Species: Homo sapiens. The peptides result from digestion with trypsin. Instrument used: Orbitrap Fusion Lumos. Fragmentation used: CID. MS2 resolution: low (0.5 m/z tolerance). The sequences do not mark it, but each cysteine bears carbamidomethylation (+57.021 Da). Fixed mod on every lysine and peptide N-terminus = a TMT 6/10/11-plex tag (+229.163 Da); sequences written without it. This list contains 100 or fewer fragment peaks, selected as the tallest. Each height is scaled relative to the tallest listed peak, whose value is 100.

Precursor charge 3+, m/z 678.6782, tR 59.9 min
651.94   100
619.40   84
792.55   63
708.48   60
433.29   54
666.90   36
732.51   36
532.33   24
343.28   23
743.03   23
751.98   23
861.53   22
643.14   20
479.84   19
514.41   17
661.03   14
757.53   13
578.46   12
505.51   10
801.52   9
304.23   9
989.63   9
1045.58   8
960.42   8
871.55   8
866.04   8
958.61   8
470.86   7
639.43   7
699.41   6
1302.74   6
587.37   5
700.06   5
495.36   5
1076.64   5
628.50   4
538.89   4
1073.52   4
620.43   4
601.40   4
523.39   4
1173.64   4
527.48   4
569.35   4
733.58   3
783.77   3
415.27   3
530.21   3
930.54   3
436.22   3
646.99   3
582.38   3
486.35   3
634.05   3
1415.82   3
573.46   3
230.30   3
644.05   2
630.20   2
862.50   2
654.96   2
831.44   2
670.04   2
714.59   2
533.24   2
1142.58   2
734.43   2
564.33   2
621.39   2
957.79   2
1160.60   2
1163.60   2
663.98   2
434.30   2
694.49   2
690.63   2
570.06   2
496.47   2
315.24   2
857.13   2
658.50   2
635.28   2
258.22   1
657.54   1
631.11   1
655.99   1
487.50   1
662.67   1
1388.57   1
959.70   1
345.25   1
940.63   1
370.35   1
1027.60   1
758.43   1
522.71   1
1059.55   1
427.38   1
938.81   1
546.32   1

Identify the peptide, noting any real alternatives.
#1 IPSTENSSQEISVEER: firm, 99%

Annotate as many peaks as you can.
304.23 → y2
343.28 → b1
415.27 → y3-H2O
433.29 → y3
434.30 → y3 isotope
479.84 → b7++
486.35 → y8-H2O++
495.36 → y8++
514.41 → b8-H2O++ or y4-H2O
523.39 → b8++
527.48 → b3
532.33 → y4
533.24 → y4 isotope
538.89 → y9++
573.46 → y10-H2O++
578.46 → b9-H2O++
582.38 → y10++
587.37 → b9++
601.40 → y5-H2O
619.40 → y5
620.43 → y5 isotope
628.50 → b4
639.43 → y11++
643.14 → b10-H2O++
651.94 → b10++
699.41 → b11-H2O++
708.48 → b11++
732.51 → y6
733.58 → y6 isotope
743.03 → b12-H2O++
751.98 → b12++
757.53 → b5
758.43 → b5 isotope
792.55 → b13-H2O++
801.52 → b13++
861.53 → y7
862.50 → y7 isotope
866.04 → b14++
871.55 → b6
958.61 → b7
959.70 → b7 isotope
989.63 → y8
1045.58 → b8
1076.64 → y9
1163.60 → y10
1173.64 → b9
1302.74 → b10
1415.82 → b11

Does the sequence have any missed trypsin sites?
There are none.

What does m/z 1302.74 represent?
m/z 1302.74 is labelled b10, which refers to the first 10 residues (IPSTENSSQE), charge 1+.

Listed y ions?
y2, y3, y4, y5, y6, y7, y8, y9, y10 and y11.

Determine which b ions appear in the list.
b1, b3, b4, b5, b6, b7, b8, b9, b10, b11, b12, b13 and b14.